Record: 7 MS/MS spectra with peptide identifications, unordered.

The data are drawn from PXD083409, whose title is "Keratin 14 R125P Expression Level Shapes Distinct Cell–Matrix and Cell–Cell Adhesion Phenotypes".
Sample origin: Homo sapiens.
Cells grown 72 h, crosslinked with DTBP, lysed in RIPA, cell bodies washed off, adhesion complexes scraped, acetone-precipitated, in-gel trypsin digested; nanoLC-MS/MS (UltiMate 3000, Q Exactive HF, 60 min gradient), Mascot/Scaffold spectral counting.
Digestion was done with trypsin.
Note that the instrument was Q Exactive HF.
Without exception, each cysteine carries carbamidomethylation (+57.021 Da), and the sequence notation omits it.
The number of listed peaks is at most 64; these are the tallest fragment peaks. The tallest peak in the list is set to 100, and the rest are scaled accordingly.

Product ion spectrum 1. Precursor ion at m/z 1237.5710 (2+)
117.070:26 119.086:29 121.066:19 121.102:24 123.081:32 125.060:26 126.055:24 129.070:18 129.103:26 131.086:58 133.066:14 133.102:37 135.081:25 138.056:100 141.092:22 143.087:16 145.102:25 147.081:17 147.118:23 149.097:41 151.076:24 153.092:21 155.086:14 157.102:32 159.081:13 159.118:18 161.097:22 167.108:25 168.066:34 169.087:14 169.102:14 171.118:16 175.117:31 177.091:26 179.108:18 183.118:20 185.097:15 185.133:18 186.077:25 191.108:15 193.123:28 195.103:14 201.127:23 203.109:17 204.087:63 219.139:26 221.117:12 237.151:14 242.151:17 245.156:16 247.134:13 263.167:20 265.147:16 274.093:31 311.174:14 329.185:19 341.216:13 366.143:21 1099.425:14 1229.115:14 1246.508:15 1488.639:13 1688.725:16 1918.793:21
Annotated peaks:
175.117: y1
1099.425: y9
1246.508: y10
1488.639: y12
1688.725: y14
1918.793: y16
242.151: b2
329.185: b3
311.174: b3-H2O
Putative IDs:
  IQSVKTEAEELFGETMEMMDR (prob. 0.90)
Molecular formula: C103H168N26O38S3
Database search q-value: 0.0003
Source protein: Laminin subunit beta-3 (LAMB3, Q13751)
Neutral mass: 2473.127 Da

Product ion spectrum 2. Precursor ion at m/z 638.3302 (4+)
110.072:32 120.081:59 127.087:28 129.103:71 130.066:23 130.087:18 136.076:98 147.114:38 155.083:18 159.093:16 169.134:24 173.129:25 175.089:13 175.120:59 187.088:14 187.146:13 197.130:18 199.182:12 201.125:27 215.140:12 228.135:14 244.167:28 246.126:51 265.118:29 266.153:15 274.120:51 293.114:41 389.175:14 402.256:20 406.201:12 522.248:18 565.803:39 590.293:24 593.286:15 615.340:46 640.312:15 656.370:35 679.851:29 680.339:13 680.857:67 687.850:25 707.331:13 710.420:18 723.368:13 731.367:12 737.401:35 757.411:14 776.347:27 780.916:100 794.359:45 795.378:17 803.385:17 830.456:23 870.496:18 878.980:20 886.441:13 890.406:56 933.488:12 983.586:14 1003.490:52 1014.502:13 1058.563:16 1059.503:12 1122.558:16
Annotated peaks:
175.120: y1
402.256: y3
565.803: y10++
615.340: y11++
680.857: y12++
737.401: y13++
780.916: y14++
830.456: y15++
878.980: y16++
522.248: b5
593.286: b6
707.331: b7
794.359: b8
886.441: y8-NH3
1014.502: y9-NH3
776.347: b8-H2O
389.175: b8-NH3++
1059.503: b11-H2O
110.072: immonium H
Putative IDs:
  NGNHVANSPVSIMVVQSEIGDARR (prob. 0.99)
Molecular formula: C105H176N36O36S
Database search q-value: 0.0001
Source protein: Filamin-B (FLNB, O75369)
Neutral mass: 2549.292 Da

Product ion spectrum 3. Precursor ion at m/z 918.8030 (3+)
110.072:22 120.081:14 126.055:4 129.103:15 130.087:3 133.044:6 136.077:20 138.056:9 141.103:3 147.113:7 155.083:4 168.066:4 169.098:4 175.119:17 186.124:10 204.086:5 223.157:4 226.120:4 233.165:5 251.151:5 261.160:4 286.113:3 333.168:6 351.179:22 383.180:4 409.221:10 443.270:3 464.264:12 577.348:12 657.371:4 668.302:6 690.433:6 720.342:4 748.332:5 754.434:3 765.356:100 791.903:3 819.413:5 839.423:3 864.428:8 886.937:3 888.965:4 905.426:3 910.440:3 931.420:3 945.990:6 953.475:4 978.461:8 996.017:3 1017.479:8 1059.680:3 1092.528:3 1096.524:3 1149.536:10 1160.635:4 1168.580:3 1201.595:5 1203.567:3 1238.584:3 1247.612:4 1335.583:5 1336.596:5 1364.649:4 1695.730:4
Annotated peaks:
175.119: y1
409.221: y3
668.302: y6
765.356: y7
383.180: y7++
864.428: y8
978.461: y9
1149.536: y11
1335.583: y13
1695.730: y17
351.179: b3
464.264: b4
577.348: b5
690.433: b6
1059.680: b9
888.965: b17++
945.990: b18++
748.332: y7-NH3
333.168: b3-H2O
186.124: a2
223.157: internal HI-CO
251.151: internal HI
286.113: internal GNN
110.072: immonium H
120.081: immonium F
1336.596: y13 iso1
Putative IDs:
  NVHILLKQISGTDGEGNNVPSGDFSR (prob. 0.99)
Molecular formula: C117H188N36O41
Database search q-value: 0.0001
Source protein: Laminin subunit alpha-3 (LAMA3, Q16787)
Neutral mass: 2753.387 Da

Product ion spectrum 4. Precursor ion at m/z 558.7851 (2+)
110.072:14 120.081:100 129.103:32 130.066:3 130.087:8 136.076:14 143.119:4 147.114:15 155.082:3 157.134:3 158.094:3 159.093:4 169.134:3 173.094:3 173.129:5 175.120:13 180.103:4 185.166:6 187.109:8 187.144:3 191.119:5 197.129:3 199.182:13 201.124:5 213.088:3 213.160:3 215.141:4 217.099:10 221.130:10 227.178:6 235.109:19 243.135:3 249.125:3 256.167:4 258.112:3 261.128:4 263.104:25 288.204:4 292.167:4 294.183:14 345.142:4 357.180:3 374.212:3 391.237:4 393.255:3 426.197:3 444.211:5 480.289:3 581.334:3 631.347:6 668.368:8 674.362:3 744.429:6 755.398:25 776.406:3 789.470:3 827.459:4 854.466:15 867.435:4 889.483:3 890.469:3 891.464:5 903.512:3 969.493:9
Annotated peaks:
147.114: y1
294.183: y2
393.255: y3
480.289: y4
581.334: y5
668.368: y6
755.398: y7
854.466: y8
969.493: y9
263.104: b2
129.103: y1-H2O
130.087: y1-NH3
235.109: a2
187.109: internal VS
120.081: immonium F
Putative IDs:
  FDVSSTSVFK (prob. 0.99)
Molecular formula: C51H77N11O17
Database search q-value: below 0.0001
Source protein: Protein Niban 2 (NIBAN2, Q96TA1)
Neutral mass: 1115.556 Da

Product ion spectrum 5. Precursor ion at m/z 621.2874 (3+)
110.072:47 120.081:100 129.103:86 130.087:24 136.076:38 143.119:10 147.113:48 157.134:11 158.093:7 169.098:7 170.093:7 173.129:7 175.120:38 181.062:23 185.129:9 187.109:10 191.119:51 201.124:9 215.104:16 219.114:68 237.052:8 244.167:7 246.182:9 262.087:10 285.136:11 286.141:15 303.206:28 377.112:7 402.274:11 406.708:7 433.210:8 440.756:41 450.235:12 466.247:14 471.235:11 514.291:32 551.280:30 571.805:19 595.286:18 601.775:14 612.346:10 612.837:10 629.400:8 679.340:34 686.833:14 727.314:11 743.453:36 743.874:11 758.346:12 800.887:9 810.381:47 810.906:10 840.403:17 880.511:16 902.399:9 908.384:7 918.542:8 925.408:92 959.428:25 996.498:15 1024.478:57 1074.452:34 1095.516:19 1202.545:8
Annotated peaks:
175.120: y1
466.247: y3
595.286: y4
758.346: y5
902.399: y7
959.428: y8
1074.452: y9
1202.545: y10
601.775: y10++
686.833: y12++
800.887: y14++
262.087: b2
377.112: b3
158.093: y1-NH3
136.076: immonium Y
Putative IDs:
  NM(ox)DLGLKDGGSYEQYR (prob. 0.99)
Molecular formula: C78H120N22O29S
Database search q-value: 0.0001
Source protein: Extracellular sulfatase Sulf-2 (SULF2, Q8IWU5)
Neutral mass: 1860.840 Da

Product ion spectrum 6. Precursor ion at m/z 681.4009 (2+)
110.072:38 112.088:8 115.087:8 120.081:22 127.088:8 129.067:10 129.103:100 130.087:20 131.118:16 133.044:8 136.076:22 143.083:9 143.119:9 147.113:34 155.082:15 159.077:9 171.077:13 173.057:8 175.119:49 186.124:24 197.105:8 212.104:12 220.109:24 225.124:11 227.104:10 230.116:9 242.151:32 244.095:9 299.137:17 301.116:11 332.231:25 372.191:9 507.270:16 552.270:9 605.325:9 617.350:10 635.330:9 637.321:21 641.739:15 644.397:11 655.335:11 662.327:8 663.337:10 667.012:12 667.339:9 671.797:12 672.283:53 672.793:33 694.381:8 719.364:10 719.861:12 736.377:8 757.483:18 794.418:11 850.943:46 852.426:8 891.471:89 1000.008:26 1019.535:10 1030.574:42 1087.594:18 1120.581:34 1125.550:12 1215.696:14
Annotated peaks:
147.113: y1
332.231: y3
605.325: y6
644.397: b6
757.483: b7
1030.574: b10
1087.594: b11
1215.696: b12
129.103: y1-H2O
130.087: y1-NH3
197.105: b2-NH3
507.270: b10-NH3++
112.088: immonium R-NH3
120.081: immonium F
Putative IDs:
  GRLVFALGTDGKK (prob. 0.90)
Molecular formula: C61H104N18O17
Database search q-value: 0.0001
Source protein: Laminin subunit alpha-3 (LAMA3, Q16787)
Neutral mass: 1360.787 Da

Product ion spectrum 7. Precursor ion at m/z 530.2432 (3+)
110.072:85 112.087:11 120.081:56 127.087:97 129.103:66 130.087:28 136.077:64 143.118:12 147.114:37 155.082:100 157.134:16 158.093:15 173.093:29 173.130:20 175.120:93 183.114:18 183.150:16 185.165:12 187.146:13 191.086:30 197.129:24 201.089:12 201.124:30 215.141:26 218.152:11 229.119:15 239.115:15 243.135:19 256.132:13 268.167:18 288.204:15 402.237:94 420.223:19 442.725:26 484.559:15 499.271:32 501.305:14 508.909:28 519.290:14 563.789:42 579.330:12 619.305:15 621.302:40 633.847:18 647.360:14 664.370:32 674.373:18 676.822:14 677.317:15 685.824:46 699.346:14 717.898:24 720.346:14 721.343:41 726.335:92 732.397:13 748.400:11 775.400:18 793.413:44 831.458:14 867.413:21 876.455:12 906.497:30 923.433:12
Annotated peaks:
175.120: y1
442.725: y6++
499.271: y7++
563.789: y8++
621.302: y9++
685.824: y10++
721.343: y11++
158.093: y1-NH3
720.346: y5-NH3
867.413: y6-NH3
676.822: y10-H2O++
677.317: y10-NH3++
155.082: b2-CH4SO
191.086: a2
508.909: p-CH4SO+++
112.087: immonium R-NH3
120.081: immonium F
136.077: immonium Y
Putative IDs:
  M(ox)AEDELFNRYER (prob. 0.99)
Molecular formula: C67H101N19O24S
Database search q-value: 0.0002
Source protein: Nuclear pore complex protein Nup107 (NUP107, P57740)
Neutral mass: 1587.708 Da